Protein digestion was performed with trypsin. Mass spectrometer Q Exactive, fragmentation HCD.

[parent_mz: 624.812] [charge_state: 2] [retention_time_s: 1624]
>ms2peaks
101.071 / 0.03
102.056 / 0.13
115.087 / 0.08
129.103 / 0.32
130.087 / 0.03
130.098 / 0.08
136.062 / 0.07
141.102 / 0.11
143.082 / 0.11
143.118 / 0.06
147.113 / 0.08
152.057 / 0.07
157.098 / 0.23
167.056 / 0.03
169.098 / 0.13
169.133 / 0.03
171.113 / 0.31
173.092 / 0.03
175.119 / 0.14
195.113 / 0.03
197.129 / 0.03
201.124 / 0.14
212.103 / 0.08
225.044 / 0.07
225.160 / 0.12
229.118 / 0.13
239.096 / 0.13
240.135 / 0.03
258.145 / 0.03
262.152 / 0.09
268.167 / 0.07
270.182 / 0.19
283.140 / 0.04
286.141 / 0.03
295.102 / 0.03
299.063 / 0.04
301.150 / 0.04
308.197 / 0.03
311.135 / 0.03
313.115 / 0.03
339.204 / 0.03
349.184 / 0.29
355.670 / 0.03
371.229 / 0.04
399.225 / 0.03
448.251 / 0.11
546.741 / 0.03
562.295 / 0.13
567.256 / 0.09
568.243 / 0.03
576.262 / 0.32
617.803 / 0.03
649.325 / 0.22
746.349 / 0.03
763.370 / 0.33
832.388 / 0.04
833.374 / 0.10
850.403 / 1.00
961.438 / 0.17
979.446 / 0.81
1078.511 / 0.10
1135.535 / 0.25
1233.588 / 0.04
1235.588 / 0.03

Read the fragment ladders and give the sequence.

The 2+ precursor at m/z 624.812 corresponds to a neutral mass of 1247.609 Da.

y series read C-terminus first; origin at water plus a proton (19.018):
y1 175.119: +156.101 = R
y2 262.152: +87.033 = S
y3 349.184: +87.032 = S
y4 448.251: +99.067 = V
y5 562.295: +114.044 = N
y6 649.325: +87.030 = S
y7 763.370: +114.045 = N
y8 850.403: +87.033 = S
y9 979.446: +129.043 = E
y10 1078.511: +99.065 = V
y11 1135.535: +57.024 = G
The whole peptide (MH+) lies 113.08 above the last y ion, matching L/I

Take a proton (1.007) as the start and read the b series from the N-terminus:
b2 171.113: +170.106 = possibly A + V, or G + L/I (order not shown)
b3 270.182: +99.069 = V
b4 399.225: +129.043 = E

With a calculated mass of 1247.611 Da, LGVESNSNVSSR is the matched peptide. These steps cannot tell L from I.

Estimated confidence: 99%
Interpreted peaks: y1+ at 175.119 | y2+ at 262.152 | y3+ at 349.184 | y4+ at 448.251 | y5+ at 562.295 | y6+ at 649.325 | y7+ at 763.370 | y8+ at 850.403 | y9+ at 979.446 | y10+ at 1078.511 | y11+ at 1135.535 | b2+ at 171.113 | b3+ at 270.182 | b4+ at 399.225 | y7-NH3+ at 746.349 | y8-H2O+ at 832.388 | y8-NH3+ at 833.374 | y9-H2O+ at 961.438 | a2+ at 143.118 | a4+ at 371.229 | int. GV-CO at 129.103 | int. GV at 157.098 | int. VE-CO at 201.124 | int. VE at 229.118 | int. SNV-H2O at 283.140 | int. GVE at 286.141 | int. SNV at 301.150 | immonium E at 102.056